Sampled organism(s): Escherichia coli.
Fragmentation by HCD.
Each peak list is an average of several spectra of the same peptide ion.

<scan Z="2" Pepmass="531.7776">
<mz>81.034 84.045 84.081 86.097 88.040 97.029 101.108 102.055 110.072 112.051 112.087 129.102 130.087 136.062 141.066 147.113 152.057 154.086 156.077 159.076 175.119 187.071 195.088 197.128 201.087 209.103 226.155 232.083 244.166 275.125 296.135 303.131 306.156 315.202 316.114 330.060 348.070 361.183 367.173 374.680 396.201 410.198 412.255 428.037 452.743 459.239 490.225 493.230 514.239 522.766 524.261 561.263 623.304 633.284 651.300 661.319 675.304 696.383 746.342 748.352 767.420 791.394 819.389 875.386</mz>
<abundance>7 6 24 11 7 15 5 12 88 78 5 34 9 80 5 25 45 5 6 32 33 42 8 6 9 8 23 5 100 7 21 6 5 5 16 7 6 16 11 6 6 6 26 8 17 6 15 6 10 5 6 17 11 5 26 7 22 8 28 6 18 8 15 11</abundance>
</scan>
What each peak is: [(84.081, "Imm-K-NH3"), (101.108, "Imm-K"), (110.072, "Imm-H"), (129.102, "y1-H2O"), (130.087, "y1-NH3"), (141.066, "b2-H2O"), (147.113, "y1"), (159.076, "b2"), (226.155, "y2-H2O"), (244.166, "y2"), (296.135, "b3"), (306.156, "HPA internal"), (315.202, "y3"), (367.173, "b4"), (374.680, "b7++"), (410.198, "b8++"), (412.255, "y4"), (452.743, "y8++"), (493.230, "HAFH internal"), (514.239, "b5"), (623.304, "a6"), (633.284, "b6-H2O"), (651.300, "b6"), (696.383, "y6"), (748.352, "b7"), (767.420, "y7"), (791.394, "a8"), (819.389, "b8")]
Top candidate: TGHAFHPAPK - 99%
Mods: none; Elemental formula: C49H71N15O12; Calculated mass: 1061.5407 Da; Stretches of unproven order: T1-G2